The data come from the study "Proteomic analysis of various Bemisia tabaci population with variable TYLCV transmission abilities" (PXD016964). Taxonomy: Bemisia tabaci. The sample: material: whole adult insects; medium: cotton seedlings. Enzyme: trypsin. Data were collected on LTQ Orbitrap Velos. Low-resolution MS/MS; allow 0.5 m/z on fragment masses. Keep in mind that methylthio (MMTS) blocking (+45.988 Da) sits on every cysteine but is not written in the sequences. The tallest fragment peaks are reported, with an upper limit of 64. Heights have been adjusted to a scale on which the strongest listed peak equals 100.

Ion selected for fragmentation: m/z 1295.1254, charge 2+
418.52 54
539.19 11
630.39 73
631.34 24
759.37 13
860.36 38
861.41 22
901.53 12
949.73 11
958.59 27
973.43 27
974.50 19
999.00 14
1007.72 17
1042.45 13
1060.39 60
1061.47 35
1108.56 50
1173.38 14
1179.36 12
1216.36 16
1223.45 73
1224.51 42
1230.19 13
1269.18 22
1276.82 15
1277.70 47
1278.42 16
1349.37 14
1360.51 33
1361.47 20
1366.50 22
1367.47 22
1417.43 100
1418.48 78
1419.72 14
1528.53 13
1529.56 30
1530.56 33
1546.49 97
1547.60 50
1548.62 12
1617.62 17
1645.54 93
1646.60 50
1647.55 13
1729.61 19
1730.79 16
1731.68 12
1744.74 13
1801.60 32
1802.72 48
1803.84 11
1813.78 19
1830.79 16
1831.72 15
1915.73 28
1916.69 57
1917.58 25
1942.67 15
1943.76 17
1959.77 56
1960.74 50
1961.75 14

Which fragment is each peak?
y6 630.39, y7 759.37, y8 860.36, y9 973.43, y10 1060.39, y11 1223.45, y12 1360.51, y13 1417.43, y14 1546.49, y15 1645.54, y16 1744.74, y17 1801.60, y17^2 901.53, y18 1915.73, y18^2 958.59, y19^2 1007.72, y23^2 1216.36, b14 1366.50, b15 1529.56, b17 1729.61, b18 1830.79, b19 1959.77, y10-18 1042.45, y14-18 1528.53, y19-18^2 999.00, b14-17 1349.37, b18-17 1813.78, b19-17 1942.67, y6 13C 631.34, y8 13C 861.41, y9 13C 974.50, y10 13C 1061.47, y11 13C 1224.51, y12 13C 1361.47, b14 13C 1367.47, y13 13C 1418.48, b15 13C 1530.56, y14 13C 1547.60, y15 13C 1646.60, b17 13C 1730.79, b18 13C 1831.72, b19-17 13C 1943.76, b19 13C 1960.74

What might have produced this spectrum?
1) SASESLVNGVVEGHYSLTEPDGSVR (confident, 99%)

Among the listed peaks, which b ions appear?
b14, b15, b17, b18 and b19.

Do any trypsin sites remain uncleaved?
It has none.

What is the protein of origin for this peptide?
Cuticle protein (BEMITA_LOCUS4223, A0A9P0G4C0), residues 138 to 162.

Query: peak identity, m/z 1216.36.
The signal at m/z 1216.36 corresponds to y23^2, namely the last 23 residues (SESLVNGVVEGHYSLTEPDGSVR), charge 2+.